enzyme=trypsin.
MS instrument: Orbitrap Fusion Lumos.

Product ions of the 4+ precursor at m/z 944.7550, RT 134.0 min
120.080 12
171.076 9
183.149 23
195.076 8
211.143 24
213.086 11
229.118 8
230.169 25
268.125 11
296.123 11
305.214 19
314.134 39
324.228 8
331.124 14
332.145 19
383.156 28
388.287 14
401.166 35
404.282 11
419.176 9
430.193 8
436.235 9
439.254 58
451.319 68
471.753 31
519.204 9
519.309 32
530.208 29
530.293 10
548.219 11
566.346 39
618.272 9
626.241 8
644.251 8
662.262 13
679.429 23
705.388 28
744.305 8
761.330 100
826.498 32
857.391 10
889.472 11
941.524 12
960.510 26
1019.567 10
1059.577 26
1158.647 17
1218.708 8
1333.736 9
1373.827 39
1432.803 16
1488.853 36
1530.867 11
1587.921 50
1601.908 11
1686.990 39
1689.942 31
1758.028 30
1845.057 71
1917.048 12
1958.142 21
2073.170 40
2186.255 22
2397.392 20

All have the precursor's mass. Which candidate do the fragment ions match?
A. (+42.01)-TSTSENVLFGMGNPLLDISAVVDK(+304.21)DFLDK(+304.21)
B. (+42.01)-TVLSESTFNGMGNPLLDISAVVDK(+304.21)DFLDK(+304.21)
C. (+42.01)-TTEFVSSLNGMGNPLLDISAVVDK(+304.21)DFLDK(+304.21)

A; (+42.01)-TSTSENVLFGMGNPLLDISAVVDK(+304.21)DFLDK(+304.21). Compare the matched b and y ions: 19 for A, 14 for B and 14 for C.

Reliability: 0.99
Peak identities: 120.080 (immonium F) | 183.149 (int PL-CO) | 211.143 (int PL) | 213.086 (b2-H2O) | 229.118 (int LD) | 305.214 (intact tag) | 314.134 (b3-H2O) | 324.228 (int PLL) | 331.124 (int SEN) | 332.145 (b3) | 401.166 (b4-H2O) | 419.176 (b4) | 430.193 (int SENV) | 439.254 (int PLLD) | 451.319 (y1) | 530.208 (b5-H2O) | 548.219 (b5) | 566.346 (y2) | 644.251 (b6-H2O) | 662.262 (b6) | 679.429 (y3) | 744.305 (b7-NH3) | 761.330 (b7) | 826.498 (y4) | 857.391 (b8-NH3) | 941.524 (y5) | 1373.827 (y6) | 1488.853 (y7) | 1587.921 (y8) | 1686.990 (y9) | 1758.028 (y10) | 1845.057 (y11) | 1958.142 (y12) | 2073.170 (y13) | 2186.255 (y14)